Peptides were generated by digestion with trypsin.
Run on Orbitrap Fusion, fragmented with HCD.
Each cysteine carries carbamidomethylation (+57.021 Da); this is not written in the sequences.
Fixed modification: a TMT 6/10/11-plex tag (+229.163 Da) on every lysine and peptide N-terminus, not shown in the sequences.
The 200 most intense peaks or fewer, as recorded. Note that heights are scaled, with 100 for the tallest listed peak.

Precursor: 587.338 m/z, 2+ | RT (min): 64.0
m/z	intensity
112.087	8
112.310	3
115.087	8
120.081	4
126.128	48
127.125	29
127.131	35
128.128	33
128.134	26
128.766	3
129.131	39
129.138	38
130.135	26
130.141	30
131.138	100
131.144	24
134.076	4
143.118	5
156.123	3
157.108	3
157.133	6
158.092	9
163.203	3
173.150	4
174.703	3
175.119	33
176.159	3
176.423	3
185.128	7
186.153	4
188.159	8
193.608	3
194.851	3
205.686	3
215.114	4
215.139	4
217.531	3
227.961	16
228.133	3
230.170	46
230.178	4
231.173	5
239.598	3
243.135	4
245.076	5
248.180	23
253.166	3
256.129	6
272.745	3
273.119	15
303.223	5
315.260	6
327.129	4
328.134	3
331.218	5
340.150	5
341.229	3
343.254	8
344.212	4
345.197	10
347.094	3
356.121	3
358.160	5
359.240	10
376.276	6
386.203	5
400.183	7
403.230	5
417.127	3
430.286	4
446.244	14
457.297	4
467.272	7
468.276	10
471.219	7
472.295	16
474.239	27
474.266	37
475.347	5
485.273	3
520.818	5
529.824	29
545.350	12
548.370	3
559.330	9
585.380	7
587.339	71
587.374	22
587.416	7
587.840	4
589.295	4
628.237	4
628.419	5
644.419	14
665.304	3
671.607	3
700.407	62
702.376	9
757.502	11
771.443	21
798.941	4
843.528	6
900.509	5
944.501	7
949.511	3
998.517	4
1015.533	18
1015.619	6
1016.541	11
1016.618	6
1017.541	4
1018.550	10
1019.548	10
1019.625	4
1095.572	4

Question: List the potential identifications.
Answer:
* LEIDALRD - firm, 99%

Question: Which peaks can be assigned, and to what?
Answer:
  112.087 immonium R-NH3
  126.128 reporter
  127.125 reporter
  127.131 reporter
  128.128 reporter
  128.134 reporter
  129.131 reporter
  129.138 reporter
  130.135 reporter
  130.141 reporter
  131.138 reporter
  131.144 reporter
  230.170 whole tag
  231.173 whole tag M+1
  273.119 y2-NH3
  315.260 a1
  340.150 int EID-H2O
  341.229 int ALR
  343.254 b1
  358.160 int EID
  386.203 y3-NH3
  403.230 y3
  472.295 b2
  474.266 y4
  520.818 b7++
  585.380 b3
  587.339 precursor++
  587.840 precursor++ M+1
  589.295 y5
  700.407 b4
  702.376 y6
  771.443 b5

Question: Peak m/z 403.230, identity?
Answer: Identity of m/z 403.230: y3 - the last 3 residues (LRD), charge 1+.

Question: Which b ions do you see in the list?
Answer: b1, b2, b3, b4, b5 and b7.